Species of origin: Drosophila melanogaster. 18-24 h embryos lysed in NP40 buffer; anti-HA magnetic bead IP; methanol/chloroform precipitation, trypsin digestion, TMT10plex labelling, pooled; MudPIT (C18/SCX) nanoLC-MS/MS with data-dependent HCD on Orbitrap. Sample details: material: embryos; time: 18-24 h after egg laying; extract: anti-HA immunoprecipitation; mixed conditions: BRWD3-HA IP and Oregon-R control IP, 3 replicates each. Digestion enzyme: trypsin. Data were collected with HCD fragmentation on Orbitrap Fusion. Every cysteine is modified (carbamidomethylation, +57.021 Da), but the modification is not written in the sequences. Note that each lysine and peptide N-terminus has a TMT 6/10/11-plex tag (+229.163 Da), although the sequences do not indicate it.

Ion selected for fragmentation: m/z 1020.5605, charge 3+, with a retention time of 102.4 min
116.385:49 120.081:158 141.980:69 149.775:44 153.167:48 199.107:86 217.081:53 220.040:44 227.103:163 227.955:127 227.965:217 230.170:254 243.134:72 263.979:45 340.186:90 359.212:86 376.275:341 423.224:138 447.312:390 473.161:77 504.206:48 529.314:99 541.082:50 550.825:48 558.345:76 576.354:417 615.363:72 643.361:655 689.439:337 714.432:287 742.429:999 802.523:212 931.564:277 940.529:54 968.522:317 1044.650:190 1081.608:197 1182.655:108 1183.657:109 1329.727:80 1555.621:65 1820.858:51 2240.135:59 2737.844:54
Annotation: 376.275 = y1 +K; 447.312 = y2 +A; 576.354 = y3 +E; 689.439 = y4 +I; 802.523 = y5 +L; 931.564 = y6 +E; 1044.650 = y7 +I; 359.212 = b1 +E; 529.314 = b3 +GL; 643.361 = b4 +N; 742.429 = b5 +V; 968.522 = b7 +PE; 1081.608 = b8 +I; 1182.655 = b9 +T; 1329.727 = b10 +F; 558.345 = y3-18; 2240.135 = b18-18; 615.363 = a4; 714.432 = a5; 940.529 = a7; 199.107 = int(PE-28); 217.081 = int(TD); 227.103 = int(PE); 243.134 = int(EI); 340.186 = int(PEI); 473.161 = int(DNQD); 120.081 = immonium F; 230.170 = intact tag; 1183.657 = b9 13C
ID: EGLNVPEITFTDNQDIIELIEAK (0.99)
Mods: only the fixed ones
Chemical formula: C131[13C]8H225N29[15N]2O45
Explained intensity: 85%
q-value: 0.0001
From protein: Myosin heavy chain 95F (jar, Q01989)
Species: Drosophila melanogaster